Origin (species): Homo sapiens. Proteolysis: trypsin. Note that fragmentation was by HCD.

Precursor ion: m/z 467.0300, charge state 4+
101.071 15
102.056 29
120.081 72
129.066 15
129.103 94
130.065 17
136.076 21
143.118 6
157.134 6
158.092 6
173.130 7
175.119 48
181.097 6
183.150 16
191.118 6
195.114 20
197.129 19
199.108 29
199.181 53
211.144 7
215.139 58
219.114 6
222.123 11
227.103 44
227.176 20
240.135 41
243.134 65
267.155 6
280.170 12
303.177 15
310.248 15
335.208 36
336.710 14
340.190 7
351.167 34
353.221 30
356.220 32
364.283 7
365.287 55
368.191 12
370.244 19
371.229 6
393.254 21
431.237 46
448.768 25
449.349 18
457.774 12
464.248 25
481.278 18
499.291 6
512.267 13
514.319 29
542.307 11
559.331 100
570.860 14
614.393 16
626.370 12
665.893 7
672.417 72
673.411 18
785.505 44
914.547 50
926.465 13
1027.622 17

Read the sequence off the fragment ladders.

The precursor is at m/z 467.0300, its charge is 4+, and its neutral mass is 1864.091 Da.

The y series goes from the C-terminus, and its starting value is water plus a proton (19.018):
y1 175.119: +156.101 = R
y2 303.177: +128.058 = Q
y3 431.237: +128.060 = Q
y4 559.331: +128.094 = K
y5 672.417: +113.086 = L/I
y6 785.505: +113.088 = L/I
y7 914.547: +129.042 = E
y8 1027.622: +113.075 = L/I
Subtract the last y ion from the whole peptide (MH+): 837.48 = residues left unassigned

b ladder (N-terminus first), start = proton (1.007):
b(n) 371.229: +370.222 = residues left unassigned
b(n) 499.291: +128.062 = Q

The complement of y 1027.622 lies 339.19 from b 499.291: residues left unassigned

So far the sequence reads <gap 370.222>Q<gap 339.19>LELLKQQR, with masses in place of the unread parts. L is written for L/I.

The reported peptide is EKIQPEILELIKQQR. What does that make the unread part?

- EKI: calculated 370.222, observed 370.222
- PEI: calculated 339.179, observed 339.19
The peptide's calculated mass is 1864.078 Da.

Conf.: 0.90
Marked peaks:
175.119	y1
303.177	y2
431.237	y3
559.331	y4
280.170	y4++
672.417	y5
336.710	y5++
785.505	y6
393.254	y6++
914.547	y7
457.774	y7++
1027.622	y8
514.319	y8++
570.860	y9++
371.229	b3
499.291	b4
158.092	y1-NH3
542.307	y4-NH3
448.768	y7-H2O++
626.370	y10-H2O++
240.135	b2-H2O
353.221	b3-H2O
481.278	b4-H2O
102.056	a1
199.108	internal PE-CO
199.181	internal IL-CO
215.139	internal EI-CO
227.103	internal PE
227.176	internal IL
243.134	internal EI
340.190	internal PEI
356.220	internal EIL
370.244	internal KIQ
101.071	Imm-Q